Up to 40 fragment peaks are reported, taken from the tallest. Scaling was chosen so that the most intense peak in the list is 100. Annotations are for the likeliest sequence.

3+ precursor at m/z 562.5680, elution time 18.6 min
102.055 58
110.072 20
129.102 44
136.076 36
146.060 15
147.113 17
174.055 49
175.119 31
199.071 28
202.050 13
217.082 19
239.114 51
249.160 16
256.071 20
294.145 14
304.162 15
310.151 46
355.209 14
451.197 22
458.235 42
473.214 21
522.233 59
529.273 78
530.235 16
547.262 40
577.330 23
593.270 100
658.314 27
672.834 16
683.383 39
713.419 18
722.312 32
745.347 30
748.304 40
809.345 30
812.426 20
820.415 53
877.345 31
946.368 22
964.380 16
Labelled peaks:
175.119: y1 +R
304.162: y2 +E
451.197: y3 +M(+15.99)
522.233: y4 +A
593.270: y5 +A
722.312: y6 +E
809.345: y7 +S
239.114: b2 +TH
310.151: b3 +A
473.214: b4 +Y
530.235: b5 +G
748.304: b6 +W(+31.99)
877.345: b7 +E
964.380: b8 +S
458.235: y4-CH4SO
529.273: y5-CH4SO
658.314: y6-CH4SO
745.347: y7-CH4SO
946.368: b8-H2O
199.071: int ES-H2O
217.082: int ES
102.055: immonium E
110.072: immonium H
136.076: immonium Y
Suggested sequence: THAYGW(+31.99)ESEAAM(+15.99)ER
Match probability: 90%
Mods: dioxidation on W6 and oxidation on M12 | Chemical formula: C70H100N20O27S | Theoretical neutral mass: 1684.6787 Da | Share of listed intensity explained: 68% | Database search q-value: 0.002 | Protein: Cysteine desulfurase (NFS1, Q9Y697) | Precursor neutral mass: 1684.682 Da | Order not shown by the fragments: T1-H2

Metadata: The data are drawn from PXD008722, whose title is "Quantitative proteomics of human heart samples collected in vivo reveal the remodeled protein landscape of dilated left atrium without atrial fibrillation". The material is from Homo sapiens. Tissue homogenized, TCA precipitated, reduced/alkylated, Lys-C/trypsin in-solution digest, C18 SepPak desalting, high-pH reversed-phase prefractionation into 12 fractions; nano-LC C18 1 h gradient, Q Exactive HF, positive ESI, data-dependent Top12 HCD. Enzyme used for proteolysis: trypsin. Which fragmentation method? HCD.